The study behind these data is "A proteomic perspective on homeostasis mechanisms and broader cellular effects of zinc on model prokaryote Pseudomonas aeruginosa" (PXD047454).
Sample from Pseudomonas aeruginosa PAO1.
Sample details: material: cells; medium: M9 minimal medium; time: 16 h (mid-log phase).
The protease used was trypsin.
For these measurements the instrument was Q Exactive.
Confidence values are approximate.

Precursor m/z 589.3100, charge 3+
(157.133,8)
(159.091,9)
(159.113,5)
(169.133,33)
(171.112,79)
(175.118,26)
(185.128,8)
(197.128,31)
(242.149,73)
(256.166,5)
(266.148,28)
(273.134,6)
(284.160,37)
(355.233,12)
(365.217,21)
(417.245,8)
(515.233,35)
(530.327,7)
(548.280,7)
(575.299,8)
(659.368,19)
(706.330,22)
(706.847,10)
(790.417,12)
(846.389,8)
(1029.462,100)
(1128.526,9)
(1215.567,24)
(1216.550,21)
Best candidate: AVALPVSVPSHC[Carbamidomethyl]ELMR [99%]
Calculated mass: 1764.9015 Da | Intensity explained: 76% | Cleavages seen: 8 of 15 | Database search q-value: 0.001 | Protein's organism: Pseudomonas aeruginosa
Ion assignments:
157.133,AL-CO internal
169.133,PV-CO internal
171.112,b2
175.118,y1
185.128,AL internal
197.128,PV internal
242.149,b3
266.148,PVS-H2O internal
284.160,PVS internal
355.233,b4
515.233,y8++
548.280,y4
1029.462,y8
1128.526,y9
1215.567,y10